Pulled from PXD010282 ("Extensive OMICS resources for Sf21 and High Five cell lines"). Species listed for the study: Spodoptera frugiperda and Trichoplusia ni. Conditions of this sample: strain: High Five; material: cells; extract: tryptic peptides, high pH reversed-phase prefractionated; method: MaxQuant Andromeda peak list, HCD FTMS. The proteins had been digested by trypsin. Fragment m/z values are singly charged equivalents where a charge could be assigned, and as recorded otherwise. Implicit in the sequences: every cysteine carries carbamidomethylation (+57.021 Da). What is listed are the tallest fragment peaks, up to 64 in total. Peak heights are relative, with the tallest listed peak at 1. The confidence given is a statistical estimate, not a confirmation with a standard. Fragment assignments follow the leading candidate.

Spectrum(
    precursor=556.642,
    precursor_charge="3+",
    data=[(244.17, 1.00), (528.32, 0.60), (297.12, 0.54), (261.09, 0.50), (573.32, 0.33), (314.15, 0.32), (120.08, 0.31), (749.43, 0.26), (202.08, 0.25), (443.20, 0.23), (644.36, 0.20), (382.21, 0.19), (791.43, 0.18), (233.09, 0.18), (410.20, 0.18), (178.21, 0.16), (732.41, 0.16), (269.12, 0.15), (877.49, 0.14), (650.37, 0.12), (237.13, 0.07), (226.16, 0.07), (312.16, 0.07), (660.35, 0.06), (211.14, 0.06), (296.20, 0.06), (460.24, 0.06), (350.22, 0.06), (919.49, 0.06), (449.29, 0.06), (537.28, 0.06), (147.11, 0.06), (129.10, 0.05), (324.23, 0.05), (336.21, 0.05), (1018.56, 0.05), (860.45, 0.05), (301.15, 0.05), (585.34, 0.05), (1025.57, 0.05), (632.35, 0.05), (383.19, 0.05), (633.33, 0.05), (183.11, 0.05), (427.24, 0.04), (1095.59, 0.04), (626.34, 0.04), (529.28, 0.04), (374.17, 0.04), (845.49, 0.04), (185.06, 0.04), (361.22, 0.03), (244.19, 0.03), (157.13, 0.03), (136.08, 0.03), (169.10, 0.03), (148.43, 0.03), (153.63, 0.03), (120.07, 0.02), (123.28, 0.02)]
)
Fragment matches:
147.11  y1 +K
244.17  y2 +P
460.24  y4 +TD
573.32  y5 +L
644.36  y6 +A
791.43  y7 +F
919.49  y8 +Q
1018.56  y9 +V
202.08  b2 +SN
301.15  b3 +V
537.28  b5 +VH
650.37  b6 +L
749.43  b7 +V
877.49  b8 +Q
1095.59  b10 +FA
129.10  y1-18
226.16  y2-18
626.34  y6-18
185.06  b2-17
382.21  b4-18
383.19  b4-17
632.35  b6-18
633.33  b6-17
732.41  b7-17
860.45  b8-17
237.13  int. VH
350.22  int. VHL
449.29  int. VVHL
120.08  imm(F)
Sequence: SNVVHLVQFALTDPK
Conf.: secure, 99%
Modifications: none
Calculated mass: 1666.9043 Da
Share of listed intensity explained: 52%
Backbone bonds with an ion: 11 of 14
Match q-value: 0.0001
Protein match: Trafficking protein particle complex subunit 10 (LOC113499227, A0A7E5W447)
Position in protein: 942-956
Precursor neutral mass: 1666.904 Da
Order not fixed by the main ion series: S1-N2, V4-H5, T12-D13